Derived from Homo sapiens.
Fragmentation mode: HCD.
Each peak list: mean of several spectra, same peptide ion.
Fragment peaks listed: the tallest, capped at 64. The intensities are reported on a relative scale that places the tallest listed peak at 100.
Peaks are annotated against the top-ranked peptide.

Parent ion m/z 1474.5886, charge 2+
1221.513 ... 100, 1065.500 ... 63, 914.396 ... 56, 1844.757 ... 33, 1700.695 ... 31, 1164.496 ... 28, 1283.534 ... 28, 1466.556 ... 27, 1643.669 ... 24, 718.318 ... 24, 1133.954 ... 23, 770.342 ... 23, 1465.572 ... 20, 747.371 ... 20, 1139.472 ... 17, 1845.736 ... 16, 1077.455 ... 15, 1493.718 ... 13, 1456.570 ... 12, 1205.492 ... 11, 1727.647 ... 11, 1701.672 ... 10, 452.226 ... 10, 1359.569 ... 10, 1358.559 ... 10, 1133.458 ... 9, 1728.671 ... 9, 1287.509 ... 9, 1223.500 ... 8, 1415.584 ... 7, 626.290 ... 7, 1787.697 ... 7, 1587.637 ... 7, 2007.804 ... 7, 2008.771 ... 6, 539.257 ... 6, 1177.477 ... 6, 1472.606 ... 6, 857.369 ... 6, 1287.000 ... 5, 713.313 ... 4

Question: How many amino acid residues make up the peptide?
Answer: 35 residues in total.

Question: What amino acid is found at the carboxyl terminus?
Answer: The residue is arginine (R).

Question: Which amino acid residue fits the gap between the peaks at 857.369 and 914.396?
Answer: Spacing 57.027 -> glycine (G), residue mass 57.021.

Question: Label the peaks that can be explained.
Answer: y4 452.226, y5 +S 539.257, y6 +S 626.290, y7 +S 713.313, y8 +G 770.342, y9 +S 857.369, y10 +G 914.396, y11 +Y 1077.455, y12 +S 1164.496, y13 +G 1221.513, y14 +H 1358.559, y15 +G 1415.584, y16 +G 1472.606, y19 +GGG 1643.669, y20 +G 1700.695, y21 +S 1787.697, y22 +G 1844.757, y23 +Y 2007.804, y27^2 1133.458, y30^2 +YGS 1287.000, b22 1727.647, b16-H2O 1287.509, prec-H2O^2 1465.572, y27^2 13C 1133.954, y14 13C 1359.569, y20 13C 1701.672, b22 13C 1728.671, y22 13C 1845.736

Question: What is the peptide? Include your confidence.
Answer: SGGSSYGSGGGSYGSGGGGGGHGSYGSGSSSGGYR, secure, 99%

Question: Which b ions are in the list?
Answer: b22.

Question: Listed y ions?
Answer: y4, y5, y6, y7, y8, y9, y10, y11, y12, y13, y14, y15, y16, y19, y20, y21, y22, y23, y27 and y30.